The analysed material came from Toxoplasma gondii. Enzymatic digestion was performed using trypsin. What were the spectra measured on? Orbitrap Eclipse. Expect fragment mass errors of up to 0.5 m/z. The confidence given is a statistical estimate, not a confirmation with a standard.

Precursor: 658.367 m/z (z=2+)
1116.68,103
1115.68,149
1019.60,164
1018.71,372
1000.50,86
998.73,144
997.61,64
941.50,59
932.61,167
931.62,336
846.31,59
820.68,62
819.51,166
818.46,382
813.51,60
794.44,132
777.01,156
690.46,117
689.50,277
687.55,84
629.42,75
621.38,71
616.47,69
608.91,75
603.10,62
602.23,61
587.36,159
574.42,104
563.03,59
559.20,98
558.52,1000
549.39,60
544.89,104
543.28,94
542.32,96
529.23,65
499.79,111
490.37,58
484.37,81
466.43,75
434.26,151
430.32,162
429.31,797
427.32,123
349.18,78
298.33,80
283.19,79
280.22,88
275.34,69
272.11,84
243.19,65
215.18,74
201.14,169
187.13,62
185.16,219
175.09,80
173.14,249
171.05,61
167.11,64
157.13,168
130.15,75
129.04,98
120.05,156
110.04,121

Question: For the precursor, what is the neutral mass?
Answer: First m/z − 1.00728, then × 2: 1314.719 Da.

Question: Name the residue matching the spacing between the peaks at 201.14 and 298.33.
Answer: Gap 97.19: proline (P), residue mass 97.05.

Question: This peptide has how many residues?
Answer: The peptide has 12 residues.

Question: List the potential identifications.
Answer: LSPSLEFLPGQK
Conf.: 99%
Alternatives: none

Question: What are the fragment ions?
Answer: 120.05 [immonium F], 173.14 [a_2], 201.14 [b_2], 275.34 [y_2], 280.22 [b_3-H2O], 298.33 [b_3], 429.31 [y_4], 430.32 [y_4 13C], 466.43 [y_8++], 542.32 [y_5], 549.39 [y_10-H2O++], 558.52 [y_10++], 689.50 [y_6], 690.46 [y_6 13C], 818.46 [y_7], 819.51 [y_7 13C], 931.62 [y_8], 932.61 [y_8 13C], 1018.71 [y_9], 1019.60 [y_9 13C], 1115.68 [y_10], 1116.68 [y_10 13C]

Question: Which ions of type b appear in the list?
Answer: b2 and b3.

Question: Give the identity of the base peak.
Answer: The annotation at m/z 558.52 is y_10++, which stands for the last 10 residues (PSLEFLPGQK), charge 2+.

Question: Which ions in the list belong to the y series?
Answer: y2, y4, y5, y6, y7, y8, y9 and y10.